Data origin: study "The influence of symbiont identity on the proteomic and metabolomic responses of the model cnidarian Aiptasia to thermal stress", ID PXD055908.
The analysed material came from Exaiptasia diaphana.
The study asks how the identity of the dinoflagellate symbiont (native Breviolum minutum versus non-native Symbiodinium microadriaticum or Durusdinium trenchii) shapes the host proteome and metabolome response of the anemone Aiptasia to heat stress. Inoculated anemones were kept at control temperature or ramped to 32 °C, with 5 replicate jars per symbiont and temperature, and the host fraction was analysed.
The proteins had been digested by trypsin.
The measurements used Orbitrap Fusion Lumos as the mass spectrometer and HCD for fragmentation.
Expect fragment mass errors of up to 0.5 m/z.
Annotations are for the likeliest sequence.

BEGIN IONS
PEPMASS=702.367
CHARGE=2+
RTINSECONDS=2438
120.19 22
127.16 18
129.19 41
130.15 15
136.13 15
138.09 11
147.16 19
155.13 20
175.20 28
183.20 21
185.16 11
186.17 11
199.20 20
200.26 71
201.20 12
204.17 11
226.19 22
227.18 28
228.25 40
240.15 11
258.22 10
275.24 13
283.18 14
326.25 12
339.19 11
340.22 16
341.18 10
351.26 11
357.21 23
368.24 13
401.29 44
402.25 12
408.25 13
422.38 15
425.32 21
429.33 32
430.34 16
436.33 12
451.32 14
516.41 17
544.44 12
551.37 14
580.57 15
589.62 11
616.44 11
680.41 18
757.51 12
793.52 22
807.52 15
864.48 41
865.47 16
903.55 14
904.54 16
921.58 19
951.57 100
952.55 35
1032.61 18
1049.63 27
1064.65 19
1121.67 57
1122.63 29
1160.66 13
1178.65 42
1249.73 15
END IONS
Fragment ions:
y9: 951.57
y11: 1121.67
y8: 864.48
y9 M+1: 952.55
y11 M+1: 1122.63
y1: 175.20
a5: 425.32
b2: 155.13
y10: 1064.65
a2: 127.16
b4: 340.22
y8 M+1: 865.47
imm Y: 136.13
y12: 1249.73
y7: 807.52
b3: 283.18
y3: 451.32
b5-NH3: 436.33
Candidate peptides:
* GPQGLSGGGIEYIR | 99%
Modifications: none | Bonds covered: 8 of 13 | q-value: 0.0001 | From protein: Short-chain collagen C4-like (A0A913YI12) | Order not shown by the fragments: G1-P2, G8-E11, Y12-I13